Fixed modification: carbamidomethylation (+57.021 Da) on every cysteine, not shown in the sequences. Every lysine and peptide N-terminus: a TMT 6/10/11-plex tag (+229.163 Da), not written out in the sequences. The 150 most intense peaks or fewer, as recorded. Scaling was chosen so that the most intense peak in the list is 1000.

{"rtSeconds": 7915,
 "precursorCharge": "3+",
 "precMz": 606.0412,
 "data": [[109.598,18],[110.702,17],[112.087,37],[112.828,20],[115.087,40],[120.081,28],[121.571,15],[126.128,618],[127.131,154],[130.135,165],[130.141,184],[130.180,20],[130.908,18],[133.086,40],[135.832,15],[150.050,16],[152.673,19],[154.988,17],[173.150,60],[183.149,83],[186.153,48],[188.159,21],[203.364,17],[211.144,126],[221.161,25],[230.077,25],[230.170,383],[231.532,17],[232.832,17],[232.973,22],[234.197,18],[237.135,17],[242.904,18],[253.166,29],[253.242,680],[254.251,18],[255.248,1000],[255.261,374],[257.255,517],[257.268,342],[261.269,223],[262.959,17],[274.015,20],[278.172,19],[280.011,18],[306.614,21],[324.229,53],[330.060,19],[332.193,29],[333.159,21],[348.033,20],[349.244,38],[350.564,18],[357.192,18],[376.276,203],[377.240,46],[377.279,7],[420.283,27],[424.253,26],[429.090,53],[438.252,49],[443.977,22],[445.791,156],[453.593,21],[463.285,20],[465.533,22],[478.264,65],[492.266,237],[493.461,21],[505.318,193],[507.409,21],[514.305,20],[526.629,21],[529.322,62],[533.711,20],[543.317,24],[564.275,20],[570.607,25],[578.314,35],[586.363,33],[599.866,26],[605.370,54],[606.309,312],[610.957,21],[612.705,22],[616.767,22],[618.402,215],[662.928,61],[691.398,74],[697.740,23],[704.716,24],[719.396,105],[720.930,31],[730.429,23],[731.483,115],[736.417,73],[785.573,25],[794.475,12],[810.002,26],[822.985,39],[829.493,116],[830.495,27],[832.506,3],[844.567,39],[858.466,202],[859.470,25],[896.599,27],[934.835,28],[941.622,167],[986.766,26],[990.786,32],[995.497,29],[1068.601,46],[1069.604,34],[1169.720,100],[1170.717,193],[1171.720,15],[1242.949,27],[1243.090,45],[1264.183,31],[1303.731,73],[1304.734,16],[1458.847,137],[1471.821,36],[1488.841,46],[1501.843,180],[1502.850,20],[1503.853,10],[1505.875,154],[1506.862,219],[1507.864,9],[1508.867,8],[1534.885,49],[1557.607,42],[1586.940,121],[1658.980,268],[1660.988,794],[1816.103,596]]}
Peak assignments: 112.087 is Imm-R-NH3, 120.081 is Imm-F, 126.128 is tag reporter, 127.131 is tag reporter, 130.135 is tag reporter, 130.141 is tag reporter, 230.170 is cleaved tag, 253.166 is y2++, 349.244 is a1+, 376.276 is y1+, 377.240 is b1+, 377.279 is y1+ iso1, 438.252 is b5++, 478.264 is b6-NH3++, 492.266 is b2+, 505.318 is y2+, 543.317 is b7++, 578.314 is a3+, 599.866 is b8++, 618.402 is y3+, 662.928 is y9++, 691.398 is a4+, 719.396 is b4+, 720.930 is b10++, 731.483 is y4+, 844.567 is y5+, 858.466 is b5-NH3+, 859.470 is b5-NH3+ iso1, 941.622 is y6+, 1068.601 is b7-NH3+, 1069.604 is b7-NH3+ iso1, 1816.103 is precursor+
Candidate: FDNLRPLIIEK
Confidence: 99%
Error: -0.3 ppm | Protein: Coatomer subunit beta (A0A3Q2DQT9) | Protein positions: 431-441 | Protein's organism: Cyprinodon variegatus | Stretches of unproven order: N3-L4

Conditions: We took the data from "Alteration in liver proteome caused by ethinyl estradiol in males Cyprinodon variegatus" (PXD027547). The sample under study is from Cyprinodon variegatus. Experimental condition: run type: fraction series; material: liver; sex: male; TMT mix: 5 ethinyl estradiol 100 ng/L pools and 5 solvent control (DMSO) pools; time: 7 days exposure. Protease for the digest: trypsin. For these measurements the instrument was LTQ Orbitrap Elite.